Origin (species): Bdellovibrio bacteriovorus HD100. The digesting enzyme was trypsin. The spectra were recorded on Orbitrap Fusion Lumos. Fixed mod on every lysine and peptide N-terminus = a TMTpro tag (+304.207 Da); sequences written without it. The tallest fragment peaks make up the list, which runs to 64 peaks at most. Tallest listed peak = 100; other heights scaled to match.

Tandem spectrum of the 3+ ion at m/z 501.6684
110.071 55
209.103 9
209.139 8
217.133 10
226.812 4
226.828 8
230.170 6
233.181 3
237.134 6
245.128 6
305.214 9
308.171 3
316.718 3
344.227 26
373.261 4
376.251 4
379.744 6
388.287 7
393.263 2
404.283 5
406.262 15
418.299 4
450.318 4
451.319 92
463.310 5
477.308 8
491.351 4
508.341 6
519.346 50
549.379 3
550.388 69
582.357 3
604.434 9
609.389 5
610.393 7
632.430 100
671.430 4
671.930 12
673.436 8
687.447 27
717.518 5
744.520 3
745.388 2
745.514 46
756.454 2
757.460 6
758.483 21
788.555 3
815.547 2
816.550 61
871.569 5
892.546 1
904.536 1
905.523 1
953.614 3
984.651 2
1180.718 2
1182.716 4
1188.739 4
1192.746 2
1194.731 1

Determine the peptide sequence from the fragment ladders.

The precursor at m/z 501.6684 with charge 3+ has a neutral mass of 1501.983 Da.

The y series goes from the C-terminus, and its starting value is water plus a proton (19.018):
y1 451.319: +432.301 = K(+304.21)
y2 550.388: +99.069 = V
y3 687.447: +137.059 = H
y4 758.483: +71.036 = A
y5 871.569: +113.086 = L/I
y6 984.651: +113.082 = L/I
The last y ion falls 518.34 short of MH+, which corresponds to a gap (could be L/I + T, after taking off the terminal +304.21, in either order)

b series | from N-terminus | start H+ (1.007):
b1 406.262: +405.255 = T with the terminal +304.21
b2 519.346: +113.084 = L/I
b3 632.430: +113.084 = L/I
b4 745.514: +113.084 = L/I
b5 816.550: +71.036 = A
b6 953.614: +137.064 = H
Subtracting water and the last b ion from MH+: 531.37 = a gap (could be K(+304.21) + V, in either order)

Peptide: TLLIAHVK | calculated mass: 1501.984 Da. The masses do not tell L from I, so that choice is not read from the ladders.

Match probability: 0.99
Ion assignments: y1 451.319, y2 550.388, y3 687.447, y3^2 344.227, y4 758.483, y4^2 379.744, y5 871.569, y6 984.651, b1 406.262, b2 519.346, b3 632.430, b4 745.514, b5 816.550, b6 953.614, b6^2 477.308, a2 491.351, a3 604.434, a4 717.518, a5 788.555, internal AH 209.103, internal HV-CO 209.139, internal HV 237.134, internal AHV 308.171, imm(H) 110.071, tag ion 305.214